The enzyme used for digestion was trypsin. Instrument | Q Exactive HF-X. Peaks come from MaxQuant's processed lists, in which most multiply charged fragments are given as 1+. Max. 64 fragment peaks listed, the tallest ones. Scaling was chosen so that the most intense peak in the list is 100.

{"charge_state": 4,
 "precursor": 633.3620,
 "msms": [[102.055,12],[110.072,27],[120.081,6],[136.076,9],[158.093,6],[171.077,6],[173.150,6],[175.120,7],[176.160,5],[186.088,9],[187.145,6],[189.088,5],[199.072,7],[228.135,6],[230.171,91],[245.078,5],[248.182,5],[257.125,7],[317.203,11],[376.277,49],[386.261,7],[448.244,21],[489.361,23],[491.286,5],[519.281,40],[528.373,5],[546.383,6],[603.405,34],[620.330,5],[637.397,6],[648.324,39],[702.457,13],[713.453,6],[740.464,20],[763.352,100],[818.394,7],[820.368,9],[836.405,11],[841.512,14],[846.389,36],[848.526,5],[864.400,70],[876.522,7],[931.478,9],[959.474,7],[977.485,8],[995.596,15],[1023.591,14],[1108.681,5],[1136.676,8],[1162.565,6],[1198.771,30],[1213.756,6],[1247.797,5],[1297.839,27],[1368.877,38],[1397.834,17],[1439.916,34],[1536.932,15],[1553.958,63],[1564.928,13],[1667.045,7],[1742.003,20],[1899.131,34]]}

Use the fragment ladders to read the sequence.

Precursor m/z = 633.3620, charge = 4+, neutral mass = 2529.419 Da.

y series, C-terminal residue first, counted from water plus a proton (19.018):
y1 376.277: +357.259 = K(+229.16)
y2 489.361: +113.084 = L/I
y3 603.405: +114.044 = N
y4 740.464: +137.059 = H
y5 841.512: +101.048 = T
y6 1198.771: +357.259 = K(+229.16)
y7 1297.839: +99.068 = V
y8 1368.877: +71.038 = A
y9 1439.916: +71.039 = A
y10 1553.958: +114.042 = N
y11 1667.045: +113.087 = L/I
Gap between the last y ion and the whole peptide (MH+): 863.38 = a gap, left open

b ladder, starting at 1.007 for a proton, read from the N-terminus:
b1 317.203: +316.196 = S with the terminal +229.16
b2 448.244: +131.041 = M
b3 519.281: +71.037 = A
b4 648.324: +129.043 = E
b5 763.352: +115.028 = D
b6 864.400: +101.048 = T
b7 977.485: +113.085 = L/I
b9 1162.565: +185.080 = a gap that fits A + N, or G + Q (order open)

(tmt)-SMAEDTINAAVK(tmt)THNLK(tmt) is the matched peptide, and its calculated mass is 2529.419 Da. The mass differences alone cannot distinguish L from I.

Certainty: very high, 99%
Fragment annotation: [(102.055, "Imm-E"), (110.072, "Imm-H"), (158.093, "internal NA-CO"), (186.088, "internal NA"), (228.135, "internal IN"), (230.171, "whole tag"), (245.078, "internal ED"), (257.125, "internal NAA"), (317.203, "b1+"), (376.277, "y1+"), (448.244, "b2+"), (489.361, "y2+"), (491.286, "a3+"), (519.281, "b3+"), (528.373, "internal AVK(tmt)"), (603.405, "y3+"), (620.330, "a4+"), (648.324, "b4+"), (740.464, "y4+"), (763.352, "b5+"), (836.405, "a6+"), (841.512, "y5+"), (846.389, "b6-H2O+"), (864.400, "b6+"), (959.474, "b7-H2O+"), (977.485, "b7+"), (1162.565, "b9+"), (1198.771, "y6+"), (1297.839, "y7+"), (1368.877, "y8+"), (1439.916, "y9+"), (1536.932, "y10-NH3+"), (1553.958, "y10+"), (1667.045, "y11+")]